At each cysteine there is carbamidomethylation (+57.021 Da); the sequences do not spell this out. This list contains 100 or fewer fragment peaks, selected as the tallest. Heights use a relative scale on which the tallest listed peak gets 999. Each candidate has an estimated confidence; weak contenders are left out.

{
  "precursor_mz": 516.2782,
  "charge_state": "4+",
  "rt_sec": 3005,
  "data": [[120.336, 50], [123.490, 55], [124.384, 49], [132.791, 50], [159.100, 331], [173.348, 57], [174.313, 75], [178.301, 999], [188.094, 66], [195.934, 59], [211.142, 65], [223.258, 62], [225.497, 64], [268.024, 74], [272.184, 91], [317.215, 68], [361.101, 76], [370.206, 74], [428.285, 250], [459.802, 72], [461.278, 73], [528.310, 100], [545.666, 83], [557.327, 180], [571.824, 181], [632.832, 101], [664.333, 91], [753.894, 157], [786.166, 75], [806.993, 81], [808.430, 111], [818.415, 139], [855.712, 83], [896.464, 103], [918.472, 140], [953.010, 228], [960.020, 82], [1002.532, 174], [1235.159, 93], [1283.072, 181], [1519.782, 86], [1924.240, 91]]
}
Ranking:
  LVM[Oxidation]AESEKSQKLEERLR, 0.99
Chemical formula: C86H152N26O30S
Explained intensity: 39%
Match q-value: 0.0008
Precursor neutral mass: 2061.084 Da
Assignments:
  159.100 z1+
  428.285 z3+
  953.010 c16++
  571.824 z9++
  557.327 z4+
  753.894 c13++
  818.415 c14++
  808.430 z13++
  896.464 c15++
  632.832 c11++
  528.310 z8++
  664.333 c6+
  272.184 z2+

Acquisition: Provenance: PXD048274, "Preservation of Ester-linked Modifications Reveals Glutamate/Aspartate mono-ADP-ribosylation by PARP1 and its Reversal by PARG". Sampled organism(s): Homo sapiens. Sample conditions: strain: U2OS; material: cells; genotype: HPF1 knockout; treatment: hydrogen peroxide; dose: 2 mM; time: 10 min; extract: nuclear soluble fraction, mono-ADP-ribose peptide enrichment. Peptides were produced with trypsin as the protease. Instrument: Orbitrap Fusion Lumos; fragmentation: ETD.